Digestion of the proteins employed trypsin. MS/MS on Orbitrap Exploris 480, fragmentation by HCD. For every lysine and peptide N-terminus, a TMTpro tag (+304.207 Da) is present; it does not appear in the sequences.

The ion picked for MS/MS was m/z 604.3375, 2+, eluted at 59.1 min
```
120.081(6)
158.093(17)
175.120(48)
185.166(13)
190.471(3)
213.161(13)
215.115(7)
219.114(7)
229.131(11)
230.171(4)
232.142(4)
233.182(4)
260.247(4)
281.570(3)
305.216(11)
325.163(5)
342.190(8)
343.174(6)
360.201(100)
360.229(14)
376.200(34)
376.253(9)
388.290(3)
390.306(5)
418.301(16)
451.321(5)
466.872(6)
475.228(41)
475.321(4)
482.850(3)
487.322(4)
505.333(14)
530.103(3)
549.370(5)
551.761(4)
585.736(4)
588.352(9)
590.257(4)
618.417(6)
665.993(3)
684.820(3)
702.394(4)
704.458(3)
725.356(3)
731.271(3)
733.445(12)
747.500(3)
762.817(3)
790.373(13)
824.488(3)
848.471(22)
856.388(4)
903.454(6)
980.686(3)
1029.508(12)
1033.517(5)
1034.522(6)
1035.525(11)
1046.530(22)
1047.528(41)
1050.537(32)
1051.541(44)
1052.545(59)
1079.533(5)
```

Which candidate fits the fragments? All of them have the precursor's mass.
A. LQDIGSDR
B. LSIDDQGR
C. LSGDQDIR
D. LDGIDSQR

B. A count of matched b and y ions gives 3 for A, 11 for B, 4 for C and 3 for D.

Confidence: 0.99
Peak annotations: y1 175.120, y2 232.142, y3 360.201, y4 475.228, y5 590.257, y7 790.373, b1 418.301, b2 505.333, b3 618.417, b4 733.445, b5 848.471, y1-NH3 158.093, y2-NH3 215.115, y3-H2O 342.190, y3-NH3 343.174, b2-H2O 487.322, a1 390.306, tag ion 305.216